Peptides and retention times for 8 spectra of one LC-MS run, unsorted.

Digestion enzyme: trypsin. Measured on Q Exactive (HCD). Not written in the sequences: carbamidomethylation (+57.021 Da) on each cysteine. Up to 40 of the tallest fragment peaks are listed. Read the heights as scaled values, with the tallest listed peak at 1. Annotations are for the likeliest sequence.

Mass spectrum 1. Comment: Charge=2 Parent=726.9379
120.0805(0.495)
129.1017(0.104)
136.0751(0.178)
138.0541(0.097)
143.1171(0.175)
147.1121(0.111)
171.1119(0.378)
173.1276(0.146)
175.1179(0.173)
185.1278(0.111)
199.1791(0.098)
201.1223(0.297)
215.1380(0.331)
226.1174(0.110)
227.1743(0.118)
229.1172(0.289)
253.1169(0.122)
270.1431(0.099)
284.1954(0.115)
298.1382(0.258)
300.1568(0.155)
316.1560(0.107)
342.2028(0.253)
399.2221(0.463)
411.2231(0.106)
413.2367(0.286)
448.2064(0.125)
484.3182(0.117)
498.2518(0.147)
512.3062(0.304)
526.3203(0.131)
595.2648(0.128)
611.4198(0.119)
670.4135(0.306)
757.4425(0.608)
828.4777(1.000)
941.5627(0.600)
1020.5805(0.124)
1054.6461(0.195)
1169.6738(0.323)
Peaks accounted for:
129.1017	y1-H2O
143.1171	a2
147.1121	y1
171.1119	b2
185.1278	int. AI
199.1791	int. LL-CO
201.1223	int. ID-CO
227.1743	int. LL
229.1172	int. ID
284.1954	b3
298.1382	int. PAE
300.1568	int. AID
342.2028	int. IDL
399.2221	b4
411.2231	int. PAEL
413.2367	int. AIDL
512.3062	b5
670.4135	y6
757.4425	y7
828.4777	y8
941.5627	y9
1054.6461	y10
1169.6738	y11
Suggested sequence: VAIDLLASPAELLK [0.99]
Retention time: 219.7 min

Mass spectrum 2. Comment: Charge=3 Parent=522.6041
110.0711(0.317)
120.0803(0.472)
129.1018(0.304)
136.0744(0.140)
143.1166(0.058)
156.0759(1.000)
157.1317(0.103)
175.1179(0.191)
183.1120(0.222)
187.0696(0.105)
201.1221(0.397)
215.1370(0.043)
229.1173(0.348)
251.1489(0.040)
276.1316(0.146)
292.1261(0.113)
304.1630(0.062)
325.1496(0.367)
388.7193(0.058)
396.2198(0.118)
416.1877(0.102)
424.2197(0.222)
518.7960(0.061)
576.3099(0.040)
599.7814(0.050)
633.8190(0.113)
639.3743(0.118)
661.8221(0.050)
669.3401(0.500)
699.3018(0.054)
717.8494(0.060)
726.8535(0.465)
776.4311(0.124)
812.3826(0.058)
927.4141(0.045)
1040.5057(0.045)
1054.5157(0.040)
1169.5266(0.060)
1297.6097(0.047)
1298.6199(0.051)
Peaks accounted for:
110.0711	Imm-H
120.0803	Imm-F
156.0759	y1
187.0696	int. DA
201.1221	a2
229.1173	b2
251.1489	int. LH
388.7193	y6²⁺
518.7960	y8²⁺
576.3099	y9²⁺
633.8190	y10²⁺
639.3743	y5
669.3401	y11²⁺
717.8494	y12-H2O²⁺
726.8535	y12²⁺
776.4311	y6
927.4141	b8
1040.5057	b9
Suggested sequence: LDADDFLHIIEKH [0.99]
Retention time: 206.5 min

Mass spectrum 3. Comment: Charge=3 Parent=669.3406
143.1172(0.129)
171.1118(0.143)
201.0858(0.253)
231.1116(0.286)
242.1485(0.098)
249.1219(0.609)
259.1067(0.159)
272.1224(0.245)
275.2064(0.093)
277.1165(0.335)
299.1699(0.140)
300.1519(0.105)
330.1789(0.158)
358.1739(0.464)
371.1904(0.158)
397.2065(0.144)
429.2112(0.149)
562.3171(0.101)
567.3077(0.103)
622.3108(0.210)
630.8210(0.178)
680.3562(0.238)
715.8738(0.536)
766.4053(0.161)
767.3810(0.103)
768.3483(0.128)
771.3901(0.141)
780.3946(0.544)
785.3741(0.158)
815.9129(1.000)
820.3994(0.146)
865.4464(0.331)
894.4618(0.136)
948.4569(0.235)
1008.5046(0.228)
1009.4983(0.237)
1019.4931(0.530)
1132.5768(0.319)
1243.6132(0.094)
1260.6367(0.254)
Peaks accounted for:
143.1172	int. VA-CO
171.1118	int. VA
201.0858	int. AE
242.1485	int. QL
249.1219	a2
259.1067	b2-H2O
272.1224	int. AEA
275.2064	y2
277.1165	b2
299.1699	int. AVQ
300.1519	int. VAE
358.1739	b3-H2O
371.1904	int. VAEA
429.2112	b4-H2O
562.3171	y5
622.3108	y11-NH3²⁺
630.8210	y11²⁺
680.3562	y12²⁺
715.8738	y13²⁺
771.3901	y14-H2O²⁺
780.3946	y14²⁺
815.9129	y15²⁺
820.3994	y7
865.4464	y16²⁺
948.4569	y8
1019.4931	y9
1132.5768	y10
1243.6132	y11-NH3
1260.6367	y11
Suggested sequence: EFVAEAVQLAQEETGEKK [0.99]
Retention time: 185.5 min

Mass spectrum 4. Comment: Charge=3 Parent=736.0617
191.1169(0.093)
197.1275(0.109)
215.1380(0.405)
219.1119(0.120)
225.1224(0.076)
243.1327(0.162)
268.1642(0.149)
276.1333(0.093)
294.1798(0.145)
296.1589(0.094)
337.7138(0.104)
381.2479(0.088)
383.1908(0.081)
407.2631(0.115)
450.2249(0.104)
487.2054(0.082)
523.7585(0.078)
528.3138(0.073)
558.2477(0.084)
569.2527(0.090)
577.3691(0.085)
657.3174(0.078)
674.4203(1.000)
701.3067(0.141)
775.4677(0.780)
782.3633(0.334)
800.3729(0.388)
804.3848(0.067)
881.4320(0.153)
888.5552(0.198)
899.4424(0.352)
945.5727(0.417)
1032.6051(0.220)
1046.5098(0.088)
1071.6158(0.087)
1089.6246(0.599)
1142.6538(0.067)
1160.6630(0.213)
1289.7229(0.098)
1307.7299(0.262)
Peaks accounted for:
191.1169	int. FA-CO
215.1380	a2
219.1119	int. FA
225.1224	b2-H2O
243.1327	b2
268.1642	int. PGL
276.1333	int. FAG
294.1798	y2
296.1589	b3-H2O
337.7138	y6²⁺
381.2479	int. PGLL
383.1908	b4-H2O
407.2631	y3
528.3138	int. PGLLF
569.2527	b6-H2O
577.3691	y5
674.4203	y6
701.3067	b7
775.4677	y7
782.3633	b8-H2O
800.3729	b8
881.4320	b9-H2O
888.5552	y8
899.4424	b9
945.5727	y9
1032.6051	y10
1046.5098	b10
1071.6158	y11-H2O
1089.6246	y11
1142.6538	y12-H2O
1160.6630	y12
1289.7229	y13-H2O
1307.7299	y13
Suggested sequence: ELASGENVVFAGSGITPGLLFK [0.99]
Retention time: 223.2 min

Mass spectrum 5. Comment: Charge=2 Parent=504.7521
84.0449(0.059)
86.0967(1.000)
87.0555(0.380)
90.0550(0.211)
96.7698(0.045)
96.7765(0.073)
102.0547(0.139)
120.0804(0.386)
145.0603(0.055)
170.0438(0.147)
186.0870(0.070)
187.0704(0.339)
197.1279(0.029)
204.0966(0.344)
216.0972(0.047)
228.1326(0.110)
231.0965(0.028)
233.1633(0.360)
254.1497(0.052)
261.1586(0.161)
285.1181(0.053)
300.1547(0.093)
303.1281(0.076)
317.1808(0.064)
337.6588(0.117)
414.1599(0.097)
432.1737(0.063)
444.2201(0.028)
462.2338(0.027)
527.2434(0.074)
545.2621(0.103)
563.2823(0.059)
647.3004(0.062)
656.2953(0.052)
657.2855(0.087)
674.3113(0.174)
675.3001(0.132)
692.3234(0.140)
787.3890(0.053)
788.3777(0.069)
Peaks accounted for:
84.0449	Imm-E-H2O
86.0967	Imm-L/I
87.0555	Imm-N
90.0550	y1
102.0547	Imm-E
120.0804	Imm-F
186.0870	y2-H2O
187.0704	y2-NH3
204.0966	y2
216.0972	int. NT
228.1326	int. LN
231.0965	int. TE
233.1633	a2
261.1586	b2
285.1181	int. SNT-H2O
300.1547	y3-NH3
303.1281	int. SNT
317.1808	y3
432.1737	int. SNTE
444.2201	b4-H2O
462.2338	b4
545.2621	b5-H2O
563.2823	b5
674.3113	b6-H2O
675.3001	b6-NH3
692.3234	b6
787.3890	b7-H2O
788.3777	b7-NH3
Suggested sequence: FLSNTELNA [0.99]
Retention time: 134.0 min

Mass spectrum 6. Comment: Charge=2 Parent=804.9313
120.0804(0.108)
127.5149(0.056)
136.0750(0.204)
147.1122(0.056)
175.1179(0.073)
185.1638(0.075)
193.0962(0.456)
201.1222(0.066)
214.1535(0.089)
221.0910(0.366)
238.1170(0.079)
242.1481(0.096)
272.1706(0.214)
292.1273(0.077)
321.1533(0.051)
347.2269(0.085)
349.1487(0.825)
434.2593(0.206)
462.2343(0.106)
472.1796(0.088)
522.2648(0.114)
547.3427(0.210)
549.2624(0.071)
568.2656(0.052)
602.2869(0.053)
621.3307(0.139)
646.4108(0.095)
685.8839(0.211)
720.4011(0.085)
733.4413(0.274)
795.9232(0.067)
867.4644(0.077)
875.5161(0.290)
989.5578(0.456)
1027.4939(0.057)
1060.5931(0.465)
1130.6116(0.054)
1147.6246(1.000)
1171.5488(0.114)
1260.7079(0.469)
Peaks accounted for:
136.0750	Imm-Y
147.1122	y1
193.0962	a2
201.1222	int. LS
214.1535	int. QL-CO
221.0910	b2
242.1481	int. QL
292.1273	int. YQ
321.1533	a3
347.2269	y3
349.1487	b3
434.2593	y4
462.2343	b4
547.3427	y5
549.2624	b5
602.2869	b6-H2O
646.4108	y6
685.8839	y14-H2O²⁺
733.4413	y7
795.9232	p-H2O²⁺
875.5161	y9
989.5578	y10
1060.5931	y11
1147.6246	y12
1260.7079	y13
Suggested sequence: GYQLSANAASVLSSLK [0.99]
Retention time: 194.7 min

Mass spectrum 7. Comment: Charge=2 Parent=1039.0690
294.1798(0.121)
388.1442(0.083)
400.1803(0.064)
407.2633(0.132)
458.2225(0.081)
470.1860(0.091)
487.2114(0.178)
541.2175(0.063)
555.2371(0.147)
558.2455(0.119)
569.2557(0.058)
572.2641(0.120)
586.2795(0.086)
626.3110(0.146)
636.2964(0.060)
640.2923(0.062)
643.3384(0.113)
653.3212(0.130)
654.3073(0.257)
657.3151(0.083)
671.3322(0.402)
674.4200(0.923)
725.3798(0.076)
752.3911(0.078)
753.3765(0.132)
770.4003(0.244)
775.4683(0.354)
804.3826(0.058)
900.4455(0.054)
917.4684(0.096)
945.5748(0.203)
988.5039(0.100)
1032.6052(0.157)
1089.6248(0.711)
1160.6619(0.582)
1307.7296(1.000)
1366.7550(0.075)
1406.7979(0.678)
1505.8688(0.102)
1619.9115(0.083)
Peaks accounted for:
294.1798	y2
388.1442	int. SGEN
400.1803	int. GENV
407.2633	y3
458.2225	b5
555.2371	b6-NH3
572.2641	b6
643.3384	a7
653.3212	b7-H2O
654.3073	b7-NH3
671.3322	b7
674.4200	y6
752.3911	b8-H2O
753.3765	b8-NH3
770.4003	b8
775.4683	y7
900.4455	b9-NH3
917.4684	b9
945.5748	y9
988.5039	b10
1032.6052	y10
1089.6248	y11
1160.6619	y12
1307.7296	y13
1406.7979	y14
1505.8688	y15
1619.9115	y16
Suggested sequence: LASGENVVFAGSGITPGLLFK [0.99]
Retention time: 219.7 min

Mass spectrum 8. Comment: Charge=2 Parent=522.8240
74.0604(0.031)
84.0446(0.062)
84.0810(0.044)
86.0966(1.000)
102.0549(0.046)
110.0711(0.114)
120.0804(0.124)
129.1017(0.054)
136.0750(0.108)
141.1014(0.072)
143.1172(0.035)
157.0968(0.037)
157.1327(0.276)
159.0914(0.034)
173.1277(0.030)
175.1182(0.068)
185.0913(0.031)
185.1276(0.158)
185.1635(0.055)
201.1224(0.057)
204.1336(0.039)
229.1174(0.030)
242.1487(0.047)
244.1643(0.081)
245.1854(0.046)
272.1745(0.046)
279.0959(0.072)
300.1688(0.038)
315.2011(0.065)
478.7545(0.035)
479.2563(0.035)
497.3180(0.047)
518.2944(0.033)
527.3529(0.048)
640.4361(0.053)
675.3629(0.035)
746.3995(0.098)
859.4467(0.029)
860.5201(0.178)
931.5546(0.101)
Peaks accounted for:
84.0810	Imm-K-NH3
86.0966	Imm-L/I
129.1017	y1-H2O
136.0750	Imm-Y
157.1327	a2
185.1276	b2
242.1487	b3
244.1643	y2
315.2011	y3
518.2944	b5
527.3529	y5
640.4361	y6
860.5201	y8
931.5546	y9
Suggested sequence: IAGYILVAPK [0.99]
Retention time: 145.4 min